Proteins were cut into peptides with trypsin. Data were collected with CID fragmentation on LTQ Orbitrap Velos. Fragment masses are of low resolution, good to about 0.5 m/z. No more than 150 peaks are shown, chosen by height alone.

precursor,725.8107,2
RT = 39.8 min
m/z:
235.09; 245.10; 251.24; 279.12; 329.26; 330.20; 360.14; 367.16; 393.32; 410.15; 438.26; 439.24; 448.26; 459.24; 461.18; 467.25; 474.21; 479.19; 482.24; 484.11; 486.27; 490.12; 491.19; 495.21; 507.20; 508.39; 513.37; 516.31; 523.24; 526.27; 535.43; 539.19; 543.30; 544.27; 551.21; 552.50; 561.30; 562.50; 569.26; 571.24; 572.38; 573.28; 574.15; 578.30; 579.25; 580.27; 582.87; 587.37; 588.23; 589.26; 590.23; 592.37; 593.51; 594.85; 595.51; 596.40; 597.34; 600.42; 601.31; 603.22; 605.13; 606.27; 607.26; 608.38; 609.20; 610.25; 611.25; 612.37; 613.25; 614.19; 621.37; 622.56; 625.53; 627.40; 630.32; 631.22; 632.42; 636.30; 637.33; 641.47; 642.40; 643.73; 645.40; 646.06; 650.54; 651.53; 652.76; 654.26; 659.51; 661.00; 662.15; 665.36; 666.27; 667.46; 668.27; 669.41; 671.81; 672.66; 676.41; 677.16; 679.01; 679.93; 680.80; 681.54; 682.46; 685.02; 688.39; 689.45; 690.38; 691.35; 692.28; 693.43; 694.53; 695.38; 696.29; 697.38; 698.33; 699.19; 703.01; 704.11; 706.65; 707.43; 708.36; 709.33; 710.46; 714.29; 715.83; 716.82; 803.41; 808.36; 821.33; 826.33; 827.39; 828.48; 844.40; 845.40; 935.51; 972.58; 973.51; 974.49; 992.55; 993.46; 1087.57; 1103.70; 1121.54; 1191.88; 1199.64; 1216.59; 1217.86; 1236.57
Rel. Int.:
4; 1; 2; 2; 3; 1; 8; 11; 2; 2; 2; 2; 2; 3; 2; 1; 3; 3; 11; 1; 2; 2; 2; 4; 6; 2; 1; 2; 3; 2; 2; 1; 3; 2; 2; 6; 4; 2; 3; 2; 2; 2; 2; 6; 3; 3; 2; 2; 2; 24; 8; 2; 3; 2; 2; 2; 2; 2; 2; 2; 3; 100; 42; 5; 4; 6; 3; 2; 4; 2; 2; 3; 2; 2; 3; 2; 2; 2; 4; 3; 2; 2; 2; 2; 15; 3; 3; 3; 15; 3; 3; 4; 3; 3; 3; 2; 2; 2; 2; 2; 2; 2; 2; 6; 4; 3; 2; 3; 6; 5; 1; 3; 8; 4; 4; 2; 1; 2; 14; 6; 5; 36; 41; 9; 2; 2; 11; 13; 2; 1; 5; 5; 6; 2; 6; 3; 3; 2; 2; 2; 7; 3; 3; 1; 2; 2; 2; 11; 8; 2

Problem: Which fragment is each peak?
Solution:
y2	235.09
y4	479.19
y7	821.33
y8	935.51
y9	992.55
b4	459.24
b6	630.32
b8	844.40
b9	972.58
b10	1087.57
b11	1216.59
b12^2	659.51
y4-H2O	461.18
y5-H2O	589.26
y9-H2O	974.49
b6-NH3	613.25
b8-H2O	826.33
b8-NH3	827.39
b12-H2O^2	650.54
precursor-H2O^2	716.82
b6-NH3 13C	614.19
b8-NH3 13C	828.48
b8 13C	845.40
b9 13C	973.51
y9 13C	993.46

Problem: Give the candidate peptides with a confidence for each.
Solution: {"VDDEGNTIKDETD": "firm"}